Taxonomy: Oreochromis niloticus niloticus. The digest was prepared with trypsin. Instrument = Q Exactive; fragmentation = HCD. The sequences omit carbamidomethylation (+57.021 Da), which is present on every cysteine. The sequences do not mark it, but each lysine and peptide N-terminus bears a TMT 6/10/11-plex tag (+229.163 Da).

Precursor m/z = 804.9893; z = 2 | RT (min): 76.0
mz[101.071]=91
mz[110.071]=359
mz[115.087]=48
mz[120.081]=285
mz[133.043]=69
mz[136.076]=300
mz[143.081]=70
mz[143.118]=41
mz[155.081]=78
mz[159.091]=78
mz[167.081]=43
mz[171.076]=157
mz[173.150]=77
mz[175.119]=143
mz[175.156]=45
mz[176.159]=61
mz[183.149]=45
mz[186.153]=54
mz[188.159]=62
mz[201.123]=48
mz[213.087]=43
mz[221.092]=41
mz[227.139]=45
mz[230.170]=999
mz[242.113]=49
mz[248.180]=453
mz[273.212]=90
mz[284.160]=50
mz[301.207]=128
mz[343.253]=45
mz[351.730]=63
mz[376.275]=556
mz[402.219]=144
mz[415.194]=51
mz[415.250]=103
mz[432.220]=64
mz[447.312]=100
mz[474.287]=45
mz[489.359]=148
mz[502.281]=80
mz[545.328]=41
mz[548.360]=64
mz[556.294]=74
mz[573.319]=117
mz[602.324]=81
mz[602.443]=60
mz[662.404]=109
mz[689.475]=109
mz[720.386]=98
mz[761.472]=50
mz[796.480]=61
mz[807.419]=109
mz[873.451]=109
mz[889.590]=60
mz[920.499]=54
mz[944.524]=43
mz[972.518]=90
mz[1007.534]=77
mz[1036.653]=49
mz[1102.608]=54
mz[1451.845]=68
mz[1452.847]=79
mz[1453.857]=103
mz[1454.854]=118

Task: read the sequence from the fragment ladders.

A neutral mass of 1607.964 Da follows from the precursor at m/z 804.9893 with charge 2+.

Here is the y series, read from the C-terminus and starting from water plus a proton (19.018):
y1 376.275: +357.257 = K(+229.16)
y2 489.359: +113.084 = L/I
y3 602.443: +113.084 = L/I
y4 689.475: +87.032 = S
y6 889.590: +200.115 = a gap consistent with L/I + S, or T + V
y7 1036.653: +147.063 = F
How far from the last y ion to MH+? 572.32 = a stretch of undetermined residues

b ladder as read from the N-terminus, with a proton (1.007) as the base:
b1 301.207: +300.200 = A with the terminal +229.16
b2 415.250: +114.043 = N
b3 502.281: +87.031 = S
b4 573.319: +71.038 = A
b5 720.386: +147.067 = F
b6 807.419: +87.033 = S
b7 920.499: +113.080 = L/I
b8 1007.534: +87.035 = S
What remains between the final b ion and the whole peptide (MH+, less water)? 583.43 = a stretch of undetermined residues

The peptide assignment is ANSAFSLSLLK, for which the calculated mass is 1607.965 Da. The masses do not tell L from I, so that choice is not read from the ladders.

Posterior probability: 99%
Peaks accounted for:
230.170  whole tag
376.275  y1
120.081  immonium F
489.359  y2
301.207  b1
573.319  b4
807.419  b6
689.475  y4
415.250  b2
720.386  b5
273.212  a1
502.281  b3
1007.534  b8
556.294  b4-NH3
796.480  parent-NH3(2+)
889.590  y6
602.443  y3
1102.608  b9-H2O
920.499  b7
1036.653  y7
474.287  a3